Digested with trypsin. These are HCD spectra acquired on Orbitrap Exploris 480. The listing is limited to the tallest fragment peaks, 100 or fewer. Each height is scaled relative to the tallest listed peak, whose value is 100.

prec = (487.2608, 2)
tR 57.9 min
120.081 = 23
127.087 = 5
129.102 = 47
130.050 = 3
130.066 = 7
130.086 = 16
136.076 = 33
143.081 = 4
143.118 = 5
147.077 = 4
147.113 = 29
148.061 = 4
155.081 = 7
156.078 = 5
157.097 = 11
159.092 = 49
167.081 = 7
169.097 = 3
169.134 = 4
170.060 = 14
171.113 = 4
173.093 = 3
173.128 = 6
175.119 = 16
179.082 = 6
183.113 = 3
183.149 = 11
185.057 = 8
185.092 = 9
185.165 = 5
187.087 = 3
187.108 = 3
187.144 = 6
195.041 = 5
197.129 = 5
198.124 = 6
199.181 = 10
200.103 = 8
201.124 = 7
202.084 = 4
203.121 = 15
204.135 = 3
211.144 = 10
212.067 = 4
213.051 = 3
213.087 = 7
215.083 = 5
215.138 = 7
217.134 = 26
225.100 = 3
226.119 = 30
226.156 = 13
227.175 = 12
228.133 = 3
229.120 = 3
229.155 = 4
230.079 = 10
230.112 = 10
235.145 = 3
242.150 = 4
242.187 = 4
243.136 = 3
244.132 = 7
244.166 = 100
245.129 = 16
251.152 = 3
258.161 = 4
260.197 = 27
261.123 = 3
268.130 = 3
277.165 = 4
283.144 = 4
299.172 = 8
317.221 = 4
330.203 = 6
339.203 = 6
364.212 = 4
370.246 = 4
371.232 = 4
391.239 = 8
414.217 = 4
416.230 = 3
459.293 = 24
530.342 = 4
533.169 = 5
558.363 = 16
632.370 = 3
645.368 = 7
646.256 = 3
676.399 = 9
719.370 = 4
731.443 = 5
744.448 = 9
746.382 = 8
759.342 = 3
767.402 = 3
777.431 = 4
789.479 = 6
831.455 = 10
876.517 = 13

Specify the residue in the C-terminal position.
Lysine (K).

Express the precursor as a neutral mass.
M = (m/z − 1.00728) × 2 = 972.507 Da.

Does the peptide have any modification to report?
No modification to report.

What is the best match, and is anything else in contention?
DNWVAQIK (near certain)

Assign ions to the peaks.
[(147.113, "y1"), (260.197, "y2"), (459.293, "y4"), (558.363, "y5"), (744.448, "y6"), (230.079, "b2"), (129.102, "y1-H2O"), (130.086, "y1-NH3"), (242.187, "y2-H2O"), (370.246, "y3-H2O"), (371.232, "y3-NH3"), (364.212, "y6-NH3++"), (212.067, "b2-H2O"), (213.051, "b2-NH3"), (202.084, "a2"), (299.172, "internal VAQ"), (159.092, "W immonium")]

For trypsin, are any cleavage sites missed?
No.

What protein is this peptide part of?
PH domain-containing protein (SEUCBS140593_000549, A0ABP0AQN6, Sporothrix eucalyptigena), residues 182 to 189 (other genes whose proteins hold it: 2).

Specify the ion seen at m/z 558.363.
At m/z 558.363: y5, corresponding to the last 5 residues (VAQIK), charge 1+.